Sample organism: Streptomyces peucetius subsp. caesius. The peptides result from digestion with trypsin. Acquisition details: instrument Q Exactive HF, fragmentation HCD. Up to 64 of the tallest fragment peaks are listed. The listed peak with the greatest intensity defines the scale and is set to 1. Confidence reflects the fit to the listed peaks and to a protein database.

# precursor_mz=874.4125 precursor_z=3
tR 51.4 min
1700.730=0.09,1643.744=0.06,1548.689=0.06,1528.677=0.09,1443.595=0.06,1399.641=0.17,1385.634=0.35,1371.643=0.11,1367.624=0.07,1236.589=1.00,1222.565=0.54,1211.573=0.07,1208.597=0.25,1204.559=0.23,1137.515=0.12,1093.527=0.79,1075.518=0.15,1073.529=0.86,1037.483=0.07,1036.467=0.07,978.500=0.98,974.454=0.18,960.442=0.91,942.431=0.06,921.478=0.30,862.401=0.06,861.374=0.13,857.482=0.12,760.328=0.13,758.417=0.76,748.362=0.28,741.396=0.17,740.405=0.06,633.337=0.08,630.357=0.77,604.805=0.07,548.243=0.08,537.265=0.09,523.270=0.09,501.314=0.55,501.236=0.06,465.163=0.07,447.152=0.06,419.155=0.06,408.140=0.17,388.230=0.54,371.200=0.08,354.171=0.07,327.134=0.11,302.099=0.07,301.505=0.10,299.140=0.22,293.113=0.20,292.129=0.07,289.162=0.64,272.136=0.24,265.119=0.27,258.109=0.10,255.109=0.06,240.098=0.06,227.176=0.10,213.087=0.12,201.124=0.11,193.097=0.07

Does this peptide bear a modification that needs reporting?
Negative.

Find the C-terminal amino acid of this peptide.
Arginine [R].

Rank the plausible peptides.
- VTFERDPDLYYEDGYQELVNR [0.99]

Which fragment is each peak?
b(2)	201.12
DP internal	213.09
QE-H2O internal	240.10
QE internal	258.11
YE-CO internal	265.12
y(2)-NH3	272.14
y(2)	289.16
YQ internal	292.13
YE internal	293.11
YY-CO internal	299.14
EDG internal	302.10
YY internal	327.13
y(3)-NH3	371.20
y(3)	388.23
YED internal	408.14
YEDG internal	465.16
y(4)	501.31
b(9)^2	537.27
FERD internal	548.24
y(5)	630.36
b(5)	633.34
y(6)-H2O	740.41
y(6)-NH3	741.40
b(6)	748.36
y(6)	758.42
y(7)	921.48
b(8)-H2O	942.43
b(8)	960.44
y(8)	978.50
b(9)	1073.53
y(9)-H2O	1075.52
y(9)	1093.53
y(18)^2	1137.52
y(10)-H2O	1204.56
a(10)	1208.60
y(10)	1222.57
b(10)	1236.59
y(11)-H2O	1367.62
y(11)	1385.63
b(11)	1399.64
b(12)	1528.68
y(12)	1548.69
b(13)	1643.74
b(14)	1700.73